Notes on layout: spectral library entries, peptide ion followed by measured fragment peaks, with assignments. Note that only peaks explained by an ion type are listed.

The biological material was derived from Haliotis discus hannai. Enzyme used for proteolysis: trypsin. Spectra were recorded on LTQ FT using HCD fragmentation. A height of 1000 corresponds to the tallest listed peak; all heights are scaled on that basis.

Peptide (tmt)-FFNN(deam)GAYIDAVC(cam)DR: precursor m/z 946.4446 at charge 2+
120.0809,"64" immonium F
136.0756,"53" immonium Y
175.1188,"162" y1
230.1700,"1000" tag ion
349.2433,"79" a1
377.2383,"135" b1
433.1497,"61" y3-17
496.3119,"32" a2
524.3067,"52" b2
620.2813,"280" y5
638.3488,"37" b3
753.3760,"127" b4
810.3984,"32" b5
881.4341,"91" b6
1044.4984,"53" b7
1139.5142,"151" y10
1272.6143,"42" b9
How sure: very strong, 99%

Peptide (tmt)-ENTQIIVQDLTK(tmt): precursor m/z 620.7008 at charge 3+
228.1338,"53" int(VQ)
230.1699,"351" tag ion
244.0925,"133" int(QD)
331.2172,"78" a1
343.1599,"95" int(VQD)
359.2124,"100" b1
376.2752,"504" y1
473.2550,"70" b2
477.3228,"591" y2
556.2926,"51" b3-18
574.3021,"124" b3
590.4066,"320" y3
674.3666,"120" a4
702.3610,"1000" b4
705.4332,"318" y4
787.4497,"109" a5
815.4435,"702" b5
833.4955,"139" y5
928.5278,"274" b6
932.5609,"94" y6
1027.5972,"36" b7
How sure: very strong, 99%

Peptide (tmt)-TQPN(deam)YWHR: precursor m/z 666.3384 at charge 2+
136.0756,"39" immonium Y
158.0924,"97" y1-17
159.0917,"66" immonium W
175.1188,"492" y1
226.1183,"57" int(QP)
230.1700,"1000" tag ion
295.1507,"133" y2-17
303.2225,"108" a1
312.1777,"69" y2
324.1446,"46" int(WH)
331.2175,"255" b1
431.2813,"75" a2
441.2653,"77" b2-18
459.2759,"322" b2
487.2076,"66" int(YWH)
498.2555,"64" y3
644.2927,"76" y4-17
661.3197,"827" y4
671.3553,"530" b4
776.3474,"74" y5
834.4188,"163" b5
873.3969,"97" y6
1020.4980,"79" b6
How sure: very strong, 99%

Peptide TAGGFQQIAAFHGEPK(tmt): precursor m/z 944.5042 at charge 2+
120.0810,"107" immonium F
173.0919,"26" b2
212.1027,"32" b3-18
230.1700,"220" tag ion
257.1240,"63" int(QQ)
262.1184,"115" int(GGF)
269.1241,"25" b4-18
276.1339,"68" int(FQ)
285.1342,"25" int(FH)
287.1345,"47" b4
306.1190,"23" int(HGE-18)
324.1301,"32" int(HGE)
333.1554,"37" int(GFQ)
376.2754,"115" y1
390.1764,"43" int(GGFQ)
404.1924,"27" int(FQQ)
406.2080,"51" a5
416.1924,"80" b5-18
434.2030,"48" b5
461.2136,"37" int(GFQQ)
473.3282,"1000" y2
544.2512,"61" b6-18
562.2612,"42" b6
584.3599,"53" y3-18
602.3705,"103" y3
659.3917,"337" y4
672.3088,"30" b7-18
673.2911,"24" b7-17
690.3200,"37" b7
785.3926,"23" b8-18
796.4504,"218" y5
1014.5560,"91" y7
1085.5931,"135" y8
1198.6777,"47" y9
How sure: very strong, 99%